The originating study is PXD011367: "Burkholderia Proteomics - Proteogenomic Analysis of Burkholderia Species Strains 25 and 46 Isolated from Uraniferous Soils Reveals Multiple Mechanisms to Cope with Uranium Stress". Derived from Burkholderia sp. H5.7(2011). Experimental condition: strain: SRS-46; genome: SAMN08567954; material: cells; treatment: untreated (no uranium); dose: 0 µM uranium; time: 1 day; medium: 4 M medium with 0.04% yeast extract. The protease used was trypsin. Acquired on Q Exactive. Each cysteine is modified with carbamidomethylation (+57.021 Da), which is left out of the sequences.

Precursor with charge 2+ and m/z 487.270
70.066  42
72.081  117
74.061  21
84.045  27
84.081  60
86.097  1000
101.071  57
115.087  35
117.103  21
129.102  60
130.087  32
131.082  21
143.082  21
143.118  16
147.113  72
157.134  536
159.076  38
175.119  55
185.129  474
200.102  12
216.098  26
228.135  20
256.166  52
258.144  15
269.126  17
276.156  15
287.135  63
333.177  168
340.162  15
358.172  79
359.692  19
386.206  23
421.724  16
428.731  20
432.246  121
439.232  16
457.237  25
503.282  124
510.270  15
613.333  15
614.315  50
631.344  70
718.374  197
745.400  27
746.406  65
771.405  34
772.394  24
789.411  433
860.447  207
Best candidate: LAASQAVGEK
How sure: 99%
Mods: none
Share of listed intensity explained: 92%
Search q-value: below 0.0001
Labelled peaks: y1 +K = 147.113, y2 +E = 276.156, y3 +G = 333.177, y4 +V = 432.246, y5 +A = 503.282, y6 +Q = 631.344, y7 +S = 718.374, y7^2+ = 359.692, y8 +A = 789.411, y9 +A = 860.447, b2 +LA = 185.129, b3 +A = 256.166, y1-H2O = 129.102, y1-NH3 = 130.087, y2-H2O = 258.144, y6-H2O = 613.333, y6-NH3 = 614.315, y8-H2O = 771.405, y8-H2O^2+ = 386.206, y9-H2O^2+ = 421.724, a2 = 157.134, internal AA-CO = 115.087, internal AS-CO = 131.082, internal AA = 143.082, internal AS = 159.076, internal QA = 200.102, internal SQ = 216.098, internal AVG = 228.135, internal ASQ-H2O = 269.126, internal ASQ = 287.135, internal AASQ = 358.172, Imm-V = 72.081, Imm-E-H2O = 84.045, Imm-K-NH3 = 84.081, Imm-L/I = 86.097, Imm-Q = 101.071